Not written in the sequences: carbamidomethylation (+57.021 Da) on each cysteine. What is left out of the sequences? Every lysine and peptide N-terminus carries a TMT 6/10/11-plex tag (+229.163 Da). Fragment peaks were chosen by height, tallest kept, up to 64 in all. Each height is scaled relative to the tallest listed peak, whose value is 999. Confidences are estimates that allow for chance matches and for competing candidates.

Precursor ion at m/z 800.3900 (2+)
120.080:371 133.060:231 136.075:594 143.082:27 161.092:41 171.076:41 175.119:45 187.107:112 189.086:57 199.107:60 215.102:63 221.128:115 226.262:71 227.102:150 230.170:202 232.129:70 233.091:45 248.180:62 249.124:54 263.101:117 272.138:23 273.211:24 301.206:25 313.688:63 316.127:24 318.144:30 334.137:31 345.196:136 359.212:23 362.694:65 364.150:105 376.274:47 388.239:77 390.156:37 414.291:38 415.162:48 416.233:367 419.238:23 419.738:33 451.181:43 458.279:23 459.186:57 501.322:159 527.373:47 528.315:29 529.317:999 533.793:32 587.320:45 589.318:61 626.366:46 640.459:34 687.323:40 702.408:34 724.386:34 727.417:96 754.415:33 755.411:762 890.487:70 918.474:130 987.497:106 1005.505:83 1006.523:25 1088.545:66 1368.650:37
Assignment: DALPEYSTFDVN [very strong]
Modifications: only the fixed ones
Calculated mass: 1598.7667 Da
Error: -0.8 ppm
Intensity explained: 79%
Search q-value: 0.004
Protein match: Large ribosomal subunit protein bL19m (MRPL19, P49406)
Organism: Homo sapiens
Specificity: one end was not made by the enzyme
Order not fixed by the main ion series: T8-D10
Matched peaks:
133.060	y1
232.129	y2
345.196	b1
416.233	b2
529.317	b3
626.366	b4
755.411	b5
918.474	b6
1005.505	b7
1368.650	b10
215.102	y2-17
987.497	b7-18
1088.545	b8-18
388.239	a2
501.322	a3
727.417	a5
161.092	internal ST-28
171.076	internal ST-18
189.086	internal ST
199.107	internal PE-28
221.128	internal TF-28
227.102	internal PE
249.124	internal TF
263.101	internal FD
364.150	internal TFD
451.181	internal STFD
120.080	imm(F)
136.075	imm(Y)
230.170	whole tag

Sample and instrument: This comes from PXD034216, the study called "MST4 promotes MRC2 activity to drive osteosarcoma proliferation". The sample was taken from Homo sapiens. Sample conditions: strain: SaOS-2; material: osteosarcoma cells; tmt mix: MST4 overexpression and empty vector control, three replicates each. The proteins underwent trypsin digestion. Acquired on Orbitrap Fusion with HCD.